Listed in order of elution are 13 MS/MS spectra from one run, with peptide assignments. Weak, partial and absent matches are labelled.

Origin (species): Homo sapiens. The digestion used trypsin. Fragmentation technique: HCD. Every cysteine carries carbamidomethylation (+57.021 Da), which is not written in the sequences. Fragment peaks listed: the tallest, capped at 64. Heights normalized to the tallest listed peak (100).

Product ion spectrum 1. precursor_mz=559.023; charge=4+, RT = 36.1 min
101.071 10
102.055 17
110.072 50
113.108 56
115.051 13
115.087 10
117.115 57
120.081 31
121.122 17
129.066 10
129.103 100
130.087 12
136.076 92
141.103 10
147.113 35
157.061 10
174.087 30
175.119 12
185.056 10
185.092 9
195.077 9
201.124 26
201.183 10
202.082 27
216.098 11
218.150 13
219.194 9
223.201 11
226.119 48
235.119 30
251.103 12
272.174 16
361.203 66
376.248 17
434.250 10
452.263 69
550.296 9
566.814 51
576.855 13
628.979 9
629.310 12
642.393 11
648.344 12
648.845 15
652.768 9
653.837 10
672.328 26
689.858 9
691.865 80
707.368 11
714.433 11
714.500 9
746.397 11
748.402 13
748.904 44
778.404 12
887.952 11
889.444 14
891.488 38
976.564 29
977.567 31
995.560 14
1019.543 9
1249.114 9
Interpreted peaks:
- y1 +K, 147.113
- y2 +A, 218.150
- y4 +PH, 452.263
- y9, 995.560
- y10^2 +H, 566.814
- y11^2 +Y, 648.344
- y12^2 +S, 691.865
- y13^2 +L, 748.402
- b2 +NS, 202.082
- y1-18, 129.103
- y1-17, 130.087
- y2-17, 201.124
- y4-18, 434.250
- y8-17, 891.488
- y9-18, 977.567
- b2-17, 185.056
- a2, 174.087
- imm. Q, 101.071
- imm. E, 102.055
- imm. H, 110.072
- imm. Y, 136.076
- y11^2 isotope, 648.845
- y13^2 isotope, 748.904
Candidates, best first:
- NSQEDYLSYHSNTLKPHAK at M+1 [fairly high]
Share of listed intensity explained: 53%

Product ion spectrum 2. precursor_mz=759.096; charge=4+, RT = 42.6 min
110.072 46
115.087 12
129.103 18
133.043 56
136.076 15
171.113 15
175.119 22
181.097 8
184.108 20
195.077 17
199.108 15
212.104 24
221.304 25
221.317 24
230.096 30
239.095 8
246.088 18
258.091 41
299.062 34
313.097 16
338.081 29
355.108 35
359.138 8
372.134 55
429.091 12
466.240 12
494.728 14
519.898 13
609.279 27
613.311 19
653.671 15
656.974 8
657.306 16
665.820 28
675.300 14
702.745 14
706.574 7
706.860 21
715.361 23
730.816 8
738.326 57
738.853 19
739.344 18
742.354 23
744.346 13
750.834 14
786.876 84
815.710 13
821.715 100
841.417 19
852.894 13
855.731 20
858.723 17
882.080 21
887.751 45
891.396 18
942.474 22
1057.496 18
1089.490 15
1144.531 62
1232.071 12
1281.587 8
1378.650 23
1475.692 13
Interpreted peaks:
- y1 +R, 175.119
- y3 +YQ, 466.240
- y4 +F, 613.311
- y5 +E, 742.354
- y6 +V, 841.417
- y7 +T, 942.474
- y8 +D, 1057.496
- y9 +S, 1144.531
- y10 +H, 1281.587
- y11 +P, 1378.650
- y12 +P, 1475.692
- y13^2 +P, 786.876
- y16^3 +HQM, 656.974
- y20^2, 1232.071
- y20^3, 821.715
- y22^3 +PT, 887.751
- b2 +NP, 212.104
- b3 +C, 372.134
- b12^2, 730.816
- b13^3 +P, 519.898
- b2-17, 195.077
- b3-17, 355.108
- a2, 184.108
- internal-PT-28, 171.113
- internal-PT-18, 181.097
- internal-PT, 199.108
- internal-PC-28, 230.096
- internal-PC, 258.091
- internal-CPT, 359.138
- imm. H, 110.072
- imm. C(cam), 133.043
- imm. Y, 136.076
- y16^3 isotope, 657.306
Candidates, best first:
- NPCPTPPYHHQMPPPHSDTVEFYQR at M+1 [fairly high]
Share of listed intensity explained: 61%

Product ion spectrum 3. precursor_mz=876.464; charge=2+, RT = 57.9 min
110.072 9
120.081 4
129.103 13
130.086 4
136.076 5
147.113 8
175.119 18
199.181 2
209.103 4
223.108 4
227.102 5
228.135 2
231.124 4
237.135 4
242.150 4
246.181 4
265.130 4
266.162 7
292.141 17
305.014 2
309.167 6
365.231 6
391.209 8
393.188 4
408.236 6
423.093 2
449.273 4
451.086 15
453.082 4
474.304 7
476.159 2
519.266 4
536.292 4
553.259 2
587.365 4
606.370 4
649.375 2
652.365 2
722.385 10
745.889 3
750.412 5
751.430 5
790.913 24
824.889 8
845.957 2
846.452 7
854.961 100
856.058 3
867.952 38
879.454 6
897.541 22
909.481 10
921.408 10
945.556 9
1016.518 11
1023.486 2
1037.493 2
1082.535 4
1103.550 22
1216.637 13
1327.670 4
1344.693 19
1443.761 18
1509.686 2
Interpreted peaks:
- y1 +R, 175.119
- y4 +SLV, 474.304
- y6 +FE, 750.412
- y7 +E, 879.454
- y8 +H, 1016.518
- y9 +S, 1103.550
- y10 +L, 1216.637
- y11 +Q, 1344.693
- y12 +V, 1443.761
- y12^2, 722.385
- y13^2 +H, 790.913
- b2 +[Carbamyl]-KH, 309.167
- b3 +V, 408.236
- b4 +Q, 536.292
- b5 +L, 649.375
- y11-17, 1327.670
- b2-17, 292.141
- b3-17, 391.209
- b4-17, 519.266
- p-17^2, 867.952
- internal-VQ, 228.135
- internal-HV, 237.135
- internal-QL, 242.150
- imm. H, 110.072
- imm. F, 120.081
Candidates, best first:
- [Carbamyl]-KHVQLSHEFESLVR [high]
Share of listed intensity explained: 46%

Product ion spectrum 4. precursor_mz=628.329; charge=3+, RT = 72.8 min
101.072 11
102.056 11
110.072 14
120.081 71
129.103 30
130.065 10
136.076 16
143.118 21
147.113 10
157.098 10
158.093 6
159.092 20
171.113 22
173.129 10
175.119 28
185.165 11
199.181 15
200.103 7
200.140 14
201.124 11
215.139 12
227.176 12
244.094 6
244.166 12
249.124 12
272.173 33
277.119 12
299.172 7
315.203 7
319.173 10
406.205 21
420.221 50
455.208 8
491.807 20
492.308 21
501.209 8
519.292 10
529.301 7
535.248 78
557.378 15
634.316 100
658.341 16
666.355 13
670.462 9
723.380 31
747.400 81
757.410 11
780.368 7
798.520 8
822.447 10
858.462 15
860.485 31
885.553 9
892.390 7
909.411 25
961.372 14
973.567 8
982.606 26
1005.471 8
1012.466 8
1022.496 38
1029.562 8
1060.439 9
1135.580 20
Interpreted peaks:
- y1 +R, 175.119
- y3 +SG, 319.173
- y4 +T, 420.221
- y5 +D, 535.248
- y6 +V, 634.316
- y7 +I, 747.400
- y8 +I, 860.485
- y9 +I, 973.567
- b6, 780.368
- b7 +E, 909.411
- b7^2, 455.208
- b8 +I, 1022.496
- b9 +I, 1135.580
- y1-17, 158.093
- b7-17, 892.390
- b8-17, 1005.471
- internal-II-28, 199.181
- internal-II, 227.176
- internal-NE, 244.094
- internal-FE-28, 249.124
- internal-FE, 277.119
- imm. E, 102.056
- imm. F, 120.081
Candidates, best first:
- FKNENFEIIIVDTSGR at M+1 [fairly high]
Share of listed intensity explained: 53%

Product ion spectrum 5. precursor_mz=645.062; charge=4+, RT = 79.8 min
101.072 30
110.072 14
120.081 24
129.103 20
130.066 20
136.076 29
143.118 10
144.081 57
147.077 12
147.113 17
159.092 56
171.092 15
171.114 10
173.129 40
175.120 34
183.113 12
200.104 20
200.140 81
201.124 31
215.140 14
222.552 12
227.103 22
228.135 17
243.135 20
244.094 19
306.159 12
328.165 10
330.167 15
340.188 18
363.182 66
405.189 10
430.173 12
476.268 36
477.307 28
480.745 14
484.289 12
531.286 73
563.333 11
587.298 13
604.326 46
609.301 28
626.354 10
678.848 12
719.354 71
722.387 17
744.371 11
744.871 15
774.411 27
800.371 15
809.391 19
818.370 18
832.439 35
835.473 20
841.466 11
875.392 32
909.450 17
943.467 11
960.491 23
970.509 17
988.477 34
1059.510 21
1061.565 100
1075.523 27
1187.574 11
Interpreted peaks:
- y1 +R, 175.120
- y2 +M, 306.159
- y3 +G, 363.182
- y4 +L, 476.268
- y5 +Q, 604.326
- y6 +D, 719.354
- y7 +L, 832.439
- y8 +Q, 960.491
- y9 +D, 1075.523
- b7, 818.370
- b8 +G, 875.392
- b9 +L, 988.477
- b10 +A, 1059.510
- b11 +Q, 1187.574
- y5-17, 587.298
- y8-17, 943.467
- internal-AQQ, 328.165
- internal-QWD, 430.173
- imm. Q, 101.072
- imm. H, 110.072
- imm. Y, 136.076
- imm. W, 159.092
Candidates, best first:
- YTEHSTVGLAQQWDQLDQLGMR at M+1 [fairly high]
Share of listed intensity explained: 40%

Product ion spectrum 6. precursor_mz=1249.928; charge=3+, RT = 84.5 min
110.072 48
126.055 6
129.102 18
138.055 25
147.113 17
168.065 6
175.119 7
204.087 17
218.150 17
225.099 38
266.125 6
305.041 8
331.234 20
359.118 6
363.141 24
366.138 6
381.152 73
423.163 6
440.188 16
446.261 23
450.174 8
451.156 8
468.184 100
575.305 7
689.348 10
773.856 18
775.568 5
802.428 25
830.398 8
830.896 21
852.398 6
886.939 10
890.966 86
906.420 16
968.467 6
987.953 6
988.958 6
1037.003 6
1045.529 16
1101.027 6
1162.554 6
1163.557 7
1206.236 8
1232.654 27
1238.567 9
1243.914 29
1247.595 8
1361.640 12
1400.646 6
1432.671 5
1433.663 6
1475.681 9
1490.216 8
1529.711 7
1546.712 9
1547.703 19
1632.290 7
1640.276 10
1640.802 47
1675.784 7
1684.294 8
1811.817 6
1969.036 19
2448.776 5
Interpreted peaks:
- y1 +K, 147.113
- y2 +A, 218.150
- y3 +L, 331.234
- y4 +D, 446.261
- y5 +E, 575.305
- y6 +N, 689.348
- y7 +L, 802.428
- y11, 1247.595
- y12 +N, 1361.640
- y13 +A, 1432.671
- y14 +N[Deamidated], 1547.703
- y26^2, 1490.216
- y29^2 +PGF, 1640.802
- y30^2 +S, 1684.294
- b3 +DQH, 381.152
- b4 +S, 468.184
- b14, 1546.712
- b14^2, 773.856
- b15^2 +L, 830.398
- b16^2 +I, 886.939
- b17^2 +Y, 968.467
- b18^2 +H, 1037.003
- b19^2 +Q, 1101.027
- y1-18, 129.102
- y29-17^2, 1632.290
- b3-18, 363.141
- b4-18, 450.174
- b4-17, 451.156
- b13-18, 1400.646
- a4, 440.188
- p-18^3, 1243.914
- internal-HS, 225.099
- internal-QH, 266.125
- internal-NED, 359.118
- imm. H, 110.072
- y13 isotope, 1433.663
Candidates, best first:
- DQHSPGFGENHLVQLIYHQN[Deamidated]ANGSWDLNEDLAK [low]
- DQHSPGFGENHLVQLIYHQNANGSWDLNEDLAK at M+1 [very low]
- DQHSPGFGENHLVQLIYHQNAN[Deamidated]GSWDLNEDLAK [very low]

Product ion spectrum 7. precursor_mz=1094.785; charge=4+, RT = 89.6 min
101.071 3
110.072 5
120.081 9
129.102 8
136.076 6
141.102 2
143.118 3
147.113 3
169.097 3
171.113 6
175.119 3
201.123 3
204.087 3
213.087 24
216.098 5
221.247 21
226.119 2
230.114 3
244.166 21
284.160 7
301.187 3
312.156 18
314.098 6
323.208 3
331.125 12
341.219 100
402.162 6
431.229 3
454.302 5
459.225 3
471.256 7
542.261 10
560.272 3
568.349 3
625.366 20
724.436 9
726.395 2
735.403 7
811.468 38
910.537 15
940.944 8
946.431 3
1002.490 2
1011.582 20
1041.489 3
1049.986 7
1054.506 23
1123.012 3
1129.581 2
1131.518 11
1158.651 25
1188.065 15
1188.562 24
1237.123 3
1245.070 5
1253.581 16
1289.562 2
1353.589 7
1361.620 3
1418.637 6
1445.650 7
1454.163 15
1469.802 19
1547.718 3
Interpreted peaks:
- y1 +K, 147.113
- y2 +P, 244.166
- y3 +P, 341.219
- y3^2, 171.113
- y4 +L, 454.302
- y5 +N, 568.349
- y6 +G, 625.366
- y7 +V, 724.436
- y8 +S, 811.468
- y9 +V, 910.537
- y10 +T, 1011.582
- y11 +F, 1158.651
- y14 +PDV, 1469.802
- y14^2, 735.403
- b13, 1547.718
- b19^2, 1049.986
- b20^2 +Y, 1131.518
- b21^2 +L, 1188.065
- b22^2 +M, 1253.581
- b25^2 +SQD, 1418.637
- b26^2 +A, 1454.163
- y1-18, 129.102
- y3-18, 323.208
- y14-18^2, 726.395
- b20-17^2, 1123.012
- b22-17^2, 1245.070
- b26-17^2, 1445.650
- internal-AP-28, 141.102
- internal-AP, 169.097
- internal-VT, 201.123
- internal-PD, 213.087
- internal-SQ, 216.098
- internal-TQ, 230.114
- internal-PDV, 312.156
- internal-SQD, 331.125
- internal-SQDA, 402.162
- internal-PDVF, 459.225
- internal-PDVFT, 560.272
- imm. Q, 101.071
- imm. H, 110.072
- imm. F, 120.081
- imm. Y, 136.076
- b21^2 isotope, 1188.562
Candidates, best first:
- EKEEAQQEYLEAVTQGHGAYLMSQDAPDVFTVSVGNLPPK [fairly high]
Share of listed intensity explained: 81%

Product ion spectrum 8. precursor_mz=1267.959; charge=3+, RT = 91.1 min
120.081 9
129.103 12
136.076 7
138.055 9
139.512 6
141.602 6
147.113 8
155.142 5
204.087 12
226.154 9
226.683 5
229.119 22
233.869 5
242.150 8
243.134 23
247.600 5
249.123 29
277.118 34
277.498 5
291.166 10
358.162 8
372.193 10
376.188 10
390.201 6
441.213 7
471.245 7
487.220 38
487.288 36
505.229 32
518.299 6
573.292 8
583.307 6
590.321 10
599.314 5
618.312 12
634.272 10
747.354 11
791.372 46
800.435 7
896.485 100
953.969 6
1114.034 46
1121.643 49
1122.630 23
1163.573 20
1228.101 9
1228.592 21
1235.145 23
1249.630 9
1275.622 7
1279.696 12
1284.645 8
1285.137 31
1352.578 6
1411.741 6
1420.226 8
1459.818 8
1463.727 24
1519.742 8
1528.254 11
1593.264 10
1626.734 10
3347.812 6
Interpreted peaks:
- y1 +K, 147.113
- y3 +SG, 291.166
- y5 +PV, 487.288
- y9, 896.485
- y11 +PK, 1121.643
- y13 +GT, 1279.696
- y21^2, 1114.034
- y22^2 +V, 1163.573
- y23^2 +E, 1228.101
- y24^2 +L, 1284.645
- y27^2 +GTL, 1420.226
- y28^2 +S, 1463.727
- b2 +EF, 277.118
- b3 +L, 390.201
- b4 +D, 505.229
- b5 +L, 618.312
- b6 +E, 747.354
- y1-18, 129.103
- y24-18^2, 1275.622
- b3-18, 372.193
- b4-18, 487.220
- a2, 249.123
- a5, 590.321
- internal-PK, 226.154
- internal-LD, 229.119
- internal-LE, 243.134
- internal-DLE, 358.162
- internal-FLD, 376.188
- internal-LDLE, 471.245
- imm. F, 120.081
- imm. Y, 136.076
- y24^2 isotope, 1285.137
Candidates, best first:
- EFLDLEQSGTLLEVGTYEGNYYGTPKPPSQPVSGK at M+1 [fairly high]
Share of listed intensity explained: 68%

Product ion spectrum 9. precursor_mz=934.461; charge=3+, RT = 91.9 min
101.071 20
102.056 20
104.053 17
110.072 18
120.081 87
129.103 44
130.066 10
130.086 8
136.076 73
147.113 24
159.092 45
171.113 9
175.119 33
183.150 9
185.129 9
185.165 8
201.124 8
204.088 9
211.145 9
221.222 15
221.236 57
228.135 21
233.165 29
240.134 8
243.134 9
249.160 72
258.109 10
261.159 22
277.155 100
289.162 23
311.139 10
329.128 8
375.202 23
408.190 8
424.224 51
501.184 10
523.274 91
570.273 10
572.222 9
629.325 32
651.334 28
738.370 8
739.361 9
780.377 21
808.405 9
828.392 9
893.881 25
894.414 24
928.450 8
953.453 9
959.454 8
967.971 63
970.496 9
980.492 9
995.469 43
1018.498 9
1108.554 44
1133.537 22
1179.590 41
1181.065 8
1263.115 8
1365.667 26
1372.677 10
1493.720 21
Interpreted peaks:
- y1 +R, 175.119
- y3 +GG, 289.162
- y5 +PH, 523.274
- y6 +Q, 651.334
- y7 +E, 780.377
- y8 +N, 894.414
- y9 +T, 995.469
- y10 +L, 1108.554
- y11 +A, 1179.590
- y12 +W, 1365.667
- y13 +Q, 1493.720
- y17^2, 967.971
- y18^2 +T, 1018.498
- b2 +IY, 277.155
- b3 +F, 424.224
- y17-17^2, 959.454
- a2, 249.160
- p-17^3, 928.450
- internal-AL, 185.129
- internal-LN, 228.135
- internal-FL-28, 233.165
- internal-EQ, 258.109
- internal-FL, 261.159
- internal-YF, 311.139
- internal-PCA, 329.128
- internal-FLN, 375.202
- internal-PCALQ, 570.273
- imm. Q, 101.071
- imm. E, 102.056
- imm. H, 110.072
- imm. F, 120.081
- imm. Y, 136.076
- imm. W, 159.092
Candidates, best first:
- IYFLNNTPCALQWALTNEQPHGGR at M+1 [fairly high]
Share of listed intensity explained: 72%

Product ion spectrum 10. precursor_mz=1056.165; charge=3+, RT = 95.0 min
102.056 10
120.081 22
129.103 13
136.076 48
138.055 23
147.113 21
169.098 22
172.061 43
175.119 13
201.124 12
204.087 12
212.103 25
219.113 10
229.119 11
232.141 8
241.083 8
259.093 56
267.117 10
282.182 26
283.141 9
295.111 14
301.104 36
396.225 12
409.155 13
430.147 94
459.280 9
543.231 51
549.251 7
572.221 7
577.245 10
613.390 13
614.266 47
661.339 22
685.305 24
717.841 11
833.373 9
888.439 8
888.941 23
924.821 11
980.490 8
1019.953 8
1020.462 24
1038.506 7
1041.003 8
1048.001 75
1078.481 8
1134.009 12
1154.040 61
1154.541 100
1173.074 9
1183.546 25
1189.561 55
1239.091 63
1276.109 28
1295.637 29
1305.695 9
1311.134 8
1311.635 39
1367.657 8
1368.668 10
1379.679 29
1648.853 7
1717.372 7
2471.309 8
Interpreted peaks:
- y1 +R, 175.119
- y3 +QR, 459.280
- y5 +SD, 661.339
- y13^2, 717.841
- y16^2 +IID, 888.439
- y19^2 +GFD, 1048.001
- y21^2 +PD, 1154.040
- y22^2 +A, 1189.561
- y23^2 +V, 1239.091
- y24^2 +I, 1295.637
- y26^2 +PA, 1379.679
- b2 +YM, 295.111
- b3 +N, 409.155
- b5 +PA, 577.245
- a2, 267.117
- a5, 549.251
- internal-PAI, 282.182
- internal-NPA, 283.141
- internal-NPAI, 396.225
- imm. F, 120.081
- imm. Y, 136.076
- y21^2 isotope, 1154.541
Candidates, best first:
- YMNPAIVAPDGFDIIDMTAGGQIN[Deamidated]SDQRR [medium]
- YMNPAIVAPDGFDIIDMTAGGQ[Deamidated]INSDQRR [very low]

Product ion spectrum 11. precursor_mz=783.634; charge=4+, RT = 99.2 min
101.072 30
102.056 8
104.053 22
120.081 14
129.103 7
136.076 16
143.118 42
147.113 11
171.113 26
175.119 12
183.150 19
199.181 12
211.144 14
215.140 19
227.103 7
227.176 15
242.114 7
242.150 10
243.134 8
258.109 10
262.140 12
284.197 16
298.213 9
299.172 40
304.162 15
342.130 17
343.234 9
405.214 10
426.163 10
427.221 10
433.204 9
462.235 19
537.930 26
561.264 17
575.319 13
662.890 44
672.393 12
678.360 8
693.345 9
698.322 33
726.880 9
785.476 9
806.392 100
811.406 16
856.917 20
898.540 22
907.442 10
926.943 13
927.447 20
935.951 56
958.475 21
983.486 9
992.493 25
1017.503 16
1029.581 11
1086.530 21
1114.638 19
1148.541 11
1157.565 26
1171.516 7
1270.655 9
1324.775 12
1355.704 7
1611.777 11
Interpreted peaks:
- y1 +R, 175.119
- y2 +E, 304.162
- y3 +E, 433.204
- y4 +Q, 561.264
- y5 +H, 698.322
- y6 +L, 811.406
- y7 +F, 958.475
- y8 +Q, 1086.530
- y9 +A, 1157.565
- y10 +I, 1270.655
- y11^2 +D, 693.345
- y13 +PE, 1611.777
- y13^2, 806.392
- y13^3, 537.930
- y14^2 +T, 856.917
- y15^2 +T, 907.442
- y16^2 +G, 935.951
- y17^2 +L, 992.493
- b2 +GI, 171.113
- b3 +Q, 299.172
- b4 +Y, 462.235
- b5 +L, 575.319
- b9, 1017.503
- b10 +M, 1148.541
- y16-18^2, 926.943
- y17-18^2, 983.486
- a2, 143.118
- internal-PE, 227.103
- internal-IQ, 242.150
- internal-QE, 258.109
- internal-PED, 342.130
- internal-IQY, 405.214
- imm. Q, 101.072
- imm. E, 102.056
- imm. M, 104.053
- imm. F, 120.081
- imm. Y, 136.076
- y16-18^2 isotope, 927.447
Candidates, best first:
- GIQYLQEQGMLGTTPEDIAQFLHQEER [high]
Share of listed intensity explained: 70%
Likely co-fragmented peptide: EIPLSEILSLEPVK/2 at m/z 783.95, with y1 147.113, b2 243.134, y3 343.234, y6 672.393, y7 785.476, y10 1114.638, y12 1324.775

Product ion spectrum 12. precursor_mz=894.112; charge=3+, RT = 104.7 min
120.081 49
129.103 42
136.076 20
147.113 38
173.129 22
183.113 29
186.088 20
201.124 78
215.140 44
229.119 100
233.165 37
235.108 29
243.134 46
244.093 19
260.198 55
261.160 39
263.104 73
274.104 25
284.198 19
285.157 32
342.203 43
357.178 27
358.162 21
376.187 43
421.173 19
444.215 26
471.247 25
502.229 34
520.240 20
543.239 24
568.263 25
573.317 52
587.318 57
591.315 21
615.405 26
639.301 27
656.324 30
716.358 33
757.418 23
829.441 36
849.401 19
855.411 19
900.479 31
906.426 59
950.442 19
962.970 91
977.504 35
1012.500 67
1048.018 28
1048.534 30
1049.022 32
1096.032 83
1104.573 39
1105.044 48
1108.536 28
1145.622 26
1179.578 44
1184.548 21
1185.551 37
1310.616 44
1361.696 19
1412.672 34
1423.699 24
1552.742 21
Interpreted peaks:
- y1 +K, 147.113
- y2 +L, 260.198
- y5 +MAE, 591.315
- y7 +EE, 849.401
- y8 +K, 977.504
- y9 +M, 1108.536
- y10 +A, 1179.578
- y11 +M, 1310.616
- y12 +L, 1423.699
- y13 +E, 1552.742
- y15^2 +MQ, 906.426
- y16^2 +L, 962.970
- y17^2 +V, 1012.500
- y18^2 +A, 1048.018
- y19^2 +N, 1105.044
- b2 +LD, 229.119
- b3 +L, 342.203
- b4 +E, 471.247
- b6 +NA, 656.324
- y1-18, 129.103
- y19-18^2, 1096.032
- b5-17, 568.263
- b6-17, 639.301
- a2, 201.124
- internal-NA, 186.088
- internal-LE-28, 215.140
- internal-LE, 243.134
- internal-EN, 244.093
- internal-AVL, 284.198
- internal-NAV, 285.157
- internal-LEN, 357.178
- internal-DLE, 358.162
Candidates, best first:
- LDLENAVLMQELMAMKEEMAELK at M+1 [fairly high]
Share of listed intensity explained: 56%

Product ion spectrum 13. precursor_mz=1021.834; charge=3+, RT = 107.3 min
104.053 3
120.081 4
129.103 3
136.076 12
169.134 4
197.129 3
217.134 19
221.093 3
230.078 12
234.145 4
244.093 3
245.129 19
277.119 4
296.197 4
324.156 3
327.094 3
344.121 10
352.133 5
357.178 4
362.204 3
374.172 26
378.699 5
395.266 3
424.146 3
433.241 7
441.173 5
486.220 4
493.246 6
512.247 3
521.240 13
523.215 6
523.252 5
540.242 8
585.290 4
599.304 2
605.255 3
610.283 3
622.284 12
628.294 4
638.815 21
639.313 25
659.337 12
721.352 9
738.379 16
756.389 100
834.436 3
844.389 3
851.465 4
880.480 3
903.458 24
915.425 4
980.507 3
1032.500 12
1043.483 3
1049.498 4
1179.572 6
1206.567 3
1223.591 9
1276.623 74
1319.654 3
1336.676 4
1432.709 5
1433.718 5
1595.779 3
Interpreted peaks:
- y2 +SK, 234.145
- y3 +Q, 362.204
- y4 +A, 433.241
- y6 +PE, 659.337
- y7 +P, 756.389
- y7^2, 378.699
- y8 +F, 903.458
- y9 +E, 1032.500
- y10 +F, 1179.572
- y11 +P, 1276.623
- y11^2, 638.815
- y13 +GV, 1432.709
- y14 +Y, 1595.779
- b2 +DN, 230.078
- b3 +N, 344.121
- b4 +P, 441.173
- b5 +V, 540.242
- b6 +V, 639.313
- b7 +V, 738.379
- b8 +L, 851.465
- b9 +E, 980.507
- b11 +NE, 1223.591
- b12 +L, 1336.676
- y1-18, 129.103
- b3-17, 327.094
- b4-17, 424.146
- b5-17, 523.215
- b6-17, 622.284
- b7-17, 721.352
- b8-17, 834.436
- b11-17, 1206.567
- b12-17, 1319.654
- a5, 512.247
- internal-PV-28, 169.134
- internal-PV, 197.129
- internal-PF-28, 217.134
- internal-YG, 221.093
- internal-EN, 244.093
- internal-PF, 245.129
- internal-FE, 277.119
- internal-PVV, 296.197
- internal-PPE, 324.156
- internal-MYG, 352.133
- internal-LEN, 357.178
- internal-PFE, 374.172
- internal-PVVV, 395.266
- internal-LENE, 486.220
- internal-PFEF, 521.240
- internal-PPEAQ, 523.252
- internal-PPEAQS, 610.283
- imm. M, 104.053
- imm. F, 120.081
- imm. Y, 136.076
- y13 isotope, 1433.718
Candidates, best first:
- DNNPVVVLENELMYGVPFEFPPEAQSK at M+1 [fairly high]
Share of listed intensity explained: 94%